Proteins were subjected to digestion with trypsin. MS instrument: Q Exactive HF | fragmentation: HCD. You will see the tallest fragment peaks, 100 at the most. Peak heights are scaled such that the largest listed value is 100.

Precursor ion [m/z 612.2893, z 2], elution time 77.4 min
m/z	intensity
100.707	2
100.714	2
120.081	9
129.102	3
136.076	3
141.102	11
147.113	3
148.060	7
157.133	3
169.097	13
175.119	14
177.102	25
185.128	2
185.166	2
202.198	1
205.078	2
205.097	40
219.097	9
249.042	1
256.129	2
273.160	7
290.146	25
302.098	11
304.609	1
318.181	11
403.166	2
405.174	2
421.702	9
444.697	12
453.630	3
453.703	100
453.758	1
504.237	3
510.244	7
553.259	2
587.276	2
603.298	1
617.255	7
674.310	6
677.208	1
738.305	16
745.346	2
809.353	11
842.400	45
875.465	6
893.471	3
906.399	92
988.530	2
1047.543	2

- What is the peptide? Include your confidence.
  GFIPASM(ox)VDDR (0.99)

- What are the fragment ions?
  y1 at 175.12, y2 at 290.15, y3 at 405.17, y4 at 504.24, y6 at 738.31, y7 at 809.35, y8 at 906.40, y8(2+) at 453.70, y9(2+) at 510.24, b2 at 205.10, b3 at 318.18, y5-CH4SO at 587.28, y6-CH4SO at 674.31, y7-CH4SO at 745.35, y8-CH4SO at 842.40, y8-CH4SO(2+) at 421.70, y8-H2O(2+) at 444.70, a2 at 177.10, internal-PA-CO at 141.10, internal-PA at 169.10, internal-PAS at 256.13, internal-PASM(ox) at 403.17, immonium F at 120.08

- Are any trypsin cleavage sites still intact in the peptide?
  The peptide contains none.